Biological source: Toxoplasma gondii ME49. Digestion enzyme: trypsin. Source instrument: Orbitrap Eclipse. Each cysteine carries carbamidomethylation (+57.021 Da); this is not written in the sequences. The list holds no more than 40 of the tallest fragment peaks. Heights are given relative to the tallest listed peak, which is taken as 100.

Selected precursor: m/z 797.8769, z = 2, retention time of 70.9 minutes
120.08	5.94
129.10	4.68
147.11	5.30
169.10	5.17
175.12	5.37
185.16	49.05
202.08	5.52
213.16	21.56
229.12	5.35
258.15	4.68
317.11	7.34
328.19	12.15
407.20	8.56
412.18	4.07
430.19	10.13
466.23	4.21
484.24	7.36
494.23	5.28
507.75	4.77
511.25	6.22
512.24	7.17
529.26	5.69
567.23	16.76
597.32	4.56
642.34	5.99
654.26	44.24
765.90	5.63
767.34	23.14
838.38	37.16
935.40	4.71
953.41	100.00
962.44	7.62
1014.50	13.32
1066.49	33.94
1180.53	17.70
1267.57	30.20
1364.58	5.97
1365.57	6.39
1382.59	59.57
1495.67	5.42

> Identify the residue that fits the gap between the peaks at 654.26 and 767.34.
Observed 113.08, residue mass 113.08, matched to leucine or isoleucine (L/I).

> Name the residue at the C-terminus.
K (lysine).

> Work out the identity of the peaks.
y(1) = 147.11, y(3) = 407.20, y(4) = 567.23, y(5) = 654.26, y(6) = 767.34, y(7) = 838.38, y(8) = 953.41, y(9) = 1066.49, y(10) = 1180.53, y(11) = 1267.57, y(12) = 1382.59, y(13) = 1495.67, b(2) = 213.16, b(3) = 328.19, b(5) = 529.26, b(6) = 642.34, y(1)-H2O = 129.10, y(2)-H2O = 258.15, y(8)-H2O = 935.40, y(12)-H2O = 1364.58, y(12)-NH3 = 1365.57, b(5)-H2O = 511.25, b(5)-NH3 = 512.24, a(2) = 185.16, internal SN = 202.08, internal LD = 229.12, internal DSN = 317.11, internal LDSN = 430.19

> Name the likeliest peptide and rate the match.
VLDSNIDALSCMEK, 99%

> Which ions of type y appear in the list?
y1, y3, y4, y5, y6, y7, y8, y9, y10, y11, y12 and y13.

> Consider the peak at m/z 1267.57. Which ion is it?
You are looking at y(11) at m/z 1267.57, which corresponds to the last 11 residues (SNIDALSCMEK), charge 1+.